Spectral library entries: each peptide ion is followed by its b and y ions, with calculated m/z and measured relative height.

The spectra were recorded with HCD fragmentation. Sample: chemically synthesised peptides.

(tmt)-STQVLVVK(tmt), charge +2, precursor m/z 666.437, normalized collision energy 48
1. 546.308;100 b3
2. 645.377;67 b4
3. 376.276;45 y1
4. 758.461;40 b5
5. 418.250;36 b2
6. 317.202;33 b1
7. 475.344;31 y2
8. 574.413;16 y3
9. 687.497;11 y4
10. 857.529;9 b6
11. 786.565;3 y5

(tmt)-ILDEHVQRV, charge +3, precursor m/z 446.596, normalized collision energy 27
1. 571.365;100 b3
2. 384.212;96 y6(2+)
3. 501.314;66 y4
4. 402.246;56 y3
5. 419.237;55 b5(2+)
6. 319.690;38 y5(2+)
7. 700.408;34 b4
8. 468.771;8 b6(2+)
9. 274.187;6 y2
10. 343.254;6 b1
11. 638.373;6 y5
12. 456.338;5 b2
13. 498.267;3 y8(2+)
14. 441.725;2 y7(2+)
15. 532.801;2 b7(2+)
16. 837.467;2 b5

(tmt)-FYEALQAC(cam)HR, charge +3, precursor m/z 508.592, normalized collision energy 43
1. 669.345;100 b3
2. 175.119;87 y1
3. 377.239;61 b1
4. 540.302;51 b2
5. 740.382;42 b4
6. 543.246;41 y4
7. 671.304;26 y5
8. 472.209;19 y3
9. 312.178;17 y2
10. 784.388;5 y6
11. 853.466;4 b5
12. 156.593;3 y2(2+)
13. 236.608;3 y3(2+)
14. 272.126;2 y4(2+)
15. 855.425;2 y7

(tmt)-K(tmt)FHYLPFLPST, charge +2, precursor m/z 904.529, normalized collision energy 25
1. 752.958;100 b8(2+)
2. 574.355;42 b5(2+)
3. 696.416;41 b7(2+)
4. 304.150;34 y3
5. 1147.703;19 b5
6. 661.356;15 y6
7. 417.234;7 y4
8. 622.881;6 b6(2+)
9. 1034.619;6 b4
10. 1504.908;6 b8
11. 845.000;4 b10(2+)
12. 871.555;4 b3
13. 774.440;3 y7
14. 587.428;2 b1
15. 801.484;2 b9(2+)
16. 1391.824;2 b7
17. 207.098;1 y2
18. 734.497;1 b2